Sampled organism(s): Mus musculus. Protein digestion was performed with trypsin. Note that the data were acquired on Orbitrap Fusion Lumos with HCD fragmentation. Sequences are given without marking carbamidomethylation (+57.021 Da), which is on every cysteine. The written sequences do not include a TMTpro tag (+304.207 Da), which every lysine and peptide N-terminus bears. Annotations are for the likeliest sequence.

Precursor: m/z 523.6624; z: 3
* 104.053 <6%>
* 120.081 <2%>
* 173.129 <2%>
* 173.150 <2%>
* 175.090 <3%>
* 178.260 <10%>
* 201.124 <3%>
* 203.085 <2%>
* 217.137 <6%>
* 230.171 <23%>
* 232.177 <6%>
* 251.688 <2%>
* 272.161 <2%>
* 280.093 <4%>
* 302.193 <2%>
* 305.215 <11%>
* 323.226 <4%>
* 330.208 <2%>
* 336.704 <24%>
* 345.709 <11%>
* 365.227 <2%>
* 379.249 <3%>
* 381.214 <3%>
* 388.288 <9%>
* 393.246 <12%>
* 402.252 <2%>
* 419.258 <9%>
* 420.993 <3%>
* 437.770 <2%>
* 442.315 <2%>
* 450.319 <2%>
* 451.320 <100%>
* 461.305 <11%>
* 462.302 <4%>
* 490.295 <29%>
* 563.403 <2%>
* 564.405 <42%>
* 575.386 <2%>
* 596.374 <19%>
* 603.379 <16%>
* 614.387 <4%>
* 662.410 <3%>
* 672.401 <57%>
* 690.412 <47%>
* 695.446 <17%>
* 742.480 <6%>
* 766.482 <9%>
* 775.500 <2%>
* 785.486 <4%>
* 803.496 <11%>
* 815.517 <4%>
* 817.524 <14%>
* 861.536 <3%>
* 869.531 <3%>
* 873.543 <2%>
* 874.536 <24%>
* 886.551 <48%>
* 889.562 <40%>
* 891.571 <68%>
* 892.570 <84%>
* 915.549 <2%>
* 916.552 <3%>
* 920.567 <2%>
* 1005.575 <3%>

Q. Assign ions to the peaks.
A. 451.32 y1 +K, 564.41 y2 +L, 695.45 y3 +M, 766.48 y4 +A, 419.26 b1 +N, 490.30 b2 +A, 603.38 b3 +L, 690.41 b4 +S, 803.50 b5 +L, 874.54 b6 +A, 1005.58 b7 +M, 672.40 b4-H2O, 785.49 b5-H2O, 462.30 a2, 575.39 a3, 775.50 a5, 173.13 internal LS-CO, 175.09 internal AM-CO, 201.12 internal LS, 203.09 internal AM, 272.16 internal ALS, 104.05 M immonium, 305.22 whole tag

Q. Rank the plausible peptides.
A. NALSLAMLK
How sure: confident
Close rivals: -

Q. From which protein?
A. Enoyl-CoA hydratase domain-containing protein 3, mitochondrial (Echdc3, Q9D7J9), residues 68 to 76.

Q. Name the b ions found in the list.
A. b1, b2, b3, b4, b5, b6 and b7.

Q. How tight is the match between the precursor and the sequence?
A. A theoretical m/z of 523.6612 puts the error at +2.3 ppm.